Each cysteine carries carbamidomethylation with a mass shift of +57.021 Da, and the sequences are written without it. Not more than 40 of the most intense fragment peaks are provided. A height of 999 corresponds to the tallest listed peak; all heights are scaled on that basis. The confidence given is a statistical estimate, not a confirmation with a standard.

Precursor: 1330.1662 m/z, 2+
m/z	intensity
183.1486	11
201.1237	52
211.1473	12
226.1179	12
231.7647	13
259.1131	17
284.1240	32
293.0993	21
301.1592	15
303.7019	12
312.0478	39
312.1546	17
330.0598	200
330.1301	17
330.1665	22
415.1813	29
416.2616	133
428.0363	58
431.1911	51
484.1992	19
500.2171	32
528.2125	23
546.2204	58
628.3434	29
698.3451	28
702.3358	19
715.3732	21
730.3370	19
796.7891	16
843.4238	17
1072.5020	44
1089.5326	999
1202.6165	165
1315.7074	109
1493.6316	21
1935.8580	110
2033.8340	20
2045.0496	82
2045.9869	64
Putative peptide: AIDDVTPGEFDALLLPGGYSPDQLR
Conf.: 0.90
Other possibilities: -
PTMs: none
Monoisotopic mass: 2658.3177 Da
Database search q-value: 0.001
What each peak is:
- 201.1237: internal VT
- 284.1240: internal PGE
- 330.1301: internal DDV
- 415.1813: b4
- 416.2616: y3
- 431.1911: internal PGEF
- 546.2204: internal PGEFD
- 628.3434: y5
- 698.3451: y6-17
- 715.3732: y6
- 1072.5020: y10-17
- 1089.5326: y10
- 1202.6165: y11
- 1315.7074: y12
- 2045.0496: y19

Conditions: For digestion, trypsin was used.